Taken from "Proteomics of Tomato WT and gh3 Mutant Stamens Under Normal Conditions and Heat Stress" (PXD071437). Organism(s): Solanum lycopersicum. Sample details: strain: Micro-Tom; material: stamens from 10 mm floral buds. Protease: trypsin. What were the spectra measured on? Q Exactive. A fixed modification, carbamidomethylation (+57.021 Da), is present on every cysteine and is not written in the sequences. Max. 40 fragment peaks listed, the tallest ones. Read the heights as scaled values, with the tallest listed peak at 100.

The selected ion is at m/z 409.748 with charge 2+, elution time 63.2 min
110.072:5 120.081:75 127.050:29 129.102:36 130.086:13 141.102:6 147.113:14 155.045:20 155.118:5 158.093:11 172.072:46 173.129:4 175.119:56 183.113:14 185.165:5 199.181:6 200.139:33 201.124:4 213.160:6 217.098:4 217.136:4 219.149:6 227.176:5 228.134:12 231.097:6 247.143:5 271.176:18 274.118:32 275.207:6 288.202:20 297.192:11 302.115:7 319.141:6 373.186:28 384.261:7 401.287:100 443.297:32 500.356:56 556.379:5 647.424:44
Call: GNFVLLR (prob. 99%)
PTMs: none
Elemental formula: C38H63N11O9
Share of listed intensity explained: 62%
Bond coverage: 5 of 6
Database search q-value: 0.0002
Taxon: Solanum lycopersicum
Measured neutral mass: 817.481 Da
Order not shown by the fragments: G1-N2
Assignments: 120.081 is Imm-F, 155.045 is b_2-NH3+, 158.093 is y_1-NH3+, 172.072 is b_2+, 175.119 is y_1+, 185.165 is int. VL-CO, 199.181 is int. LL-CO, 213.160 is int. VL, 219.149 is int. FV-CO, 227.176 is int. LL, 247.143 is int. FV, 271.176 is y_2-NH3+, 288.202 is y_2+, 302.115 is b_3-NH3+, 319.141 is b_3+, 384.261 is y_3-NH3+, 401.287 is y_3+, 500.356 is y_4+, 647.424 is y_5+